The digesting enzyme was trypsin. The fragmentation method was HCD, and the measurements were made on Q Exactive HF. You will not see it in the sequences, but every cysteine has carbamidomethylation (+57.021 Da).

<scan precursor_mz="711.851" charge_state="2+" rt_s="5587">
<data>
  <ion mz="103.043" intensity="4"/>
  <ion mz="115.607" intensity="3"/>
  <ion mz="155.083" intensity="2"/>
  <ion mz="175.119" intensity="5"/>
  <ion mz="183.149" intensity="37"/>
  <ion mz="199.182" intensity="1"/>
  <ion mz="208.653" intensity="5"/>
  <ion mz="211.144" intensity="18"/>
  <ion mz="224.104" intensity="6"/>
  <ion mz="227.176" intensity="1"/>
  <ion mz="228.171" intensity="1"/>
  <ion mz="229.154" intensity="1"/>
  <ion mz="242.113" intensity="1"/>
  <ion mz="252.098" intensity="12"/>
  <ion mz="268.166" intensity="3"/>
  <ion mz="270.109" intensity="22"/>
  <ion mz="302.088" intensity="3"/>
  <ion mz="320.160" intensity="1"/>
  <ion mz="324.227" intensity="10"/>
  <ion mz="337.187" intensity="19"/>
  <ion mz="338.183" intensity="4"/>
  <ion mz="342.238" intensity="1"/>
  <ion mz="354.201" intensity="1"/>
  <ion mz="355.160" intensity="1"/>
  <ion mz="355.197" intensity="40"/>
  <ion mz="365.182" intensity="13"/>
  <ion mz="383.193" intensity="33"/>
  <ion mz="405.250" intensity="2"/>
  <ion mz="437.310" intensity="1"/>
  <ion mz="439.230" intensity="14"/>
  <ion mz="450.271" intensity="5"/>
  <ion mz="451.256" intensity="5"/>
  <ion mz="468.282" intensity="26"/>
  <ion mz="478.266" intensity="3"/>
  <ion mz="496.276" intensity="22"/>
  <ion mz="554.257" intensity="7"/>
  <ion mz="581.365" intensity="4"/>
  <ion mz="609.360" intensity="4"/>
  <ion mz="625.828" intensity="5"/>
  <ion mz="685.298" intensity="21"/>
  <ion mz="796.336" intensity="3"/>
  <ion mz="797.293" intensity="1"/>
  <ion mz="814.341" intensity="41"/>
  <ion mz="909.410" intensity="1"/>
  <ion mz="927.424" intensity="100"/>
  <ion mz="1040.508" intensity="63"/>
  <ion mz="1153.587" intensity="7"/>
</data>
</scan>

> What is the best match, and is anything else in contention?
N[+0.9840]GPIILEMDTYR (confidence 99%)

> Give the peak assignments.
155.08  internal-GP
175.12  y1
183.15  internal-PI-CO
199.18  internal-II-CO
211.14  internal-PI
227.18  internal-II
242.11  a3
252.10  b3-H2O
268.17  internal-GPI
270.11  b3
324.23  internal-PII
338.18  y2
355.20  a4
365.18  b4-H2O
383.19  b4
437.31  internal-PIIL
439.23  y3
468.28  a5
478.27  b5-H2O
496.28  b5
554.26  y4
581.37  a6
609.36  b6
625.83  y10(2+)
685.30  y5
796.34  y6-H2O
814.34  y6
909.41  y7-H2O
927.42  y7
1040.51  y8
1153.59  y9

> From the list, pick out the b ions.
b3, b4, b5 and b6.

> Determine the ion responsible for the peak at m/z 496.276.
The peak at m/z 496.276 is b5: the first 5 residues (NGPII), charge 1+.

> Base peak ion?
m/z 927.424, ion y7, the last 7 residues (LEMDTYR), charge 1+.

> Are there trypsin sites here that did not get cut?
Count: 0.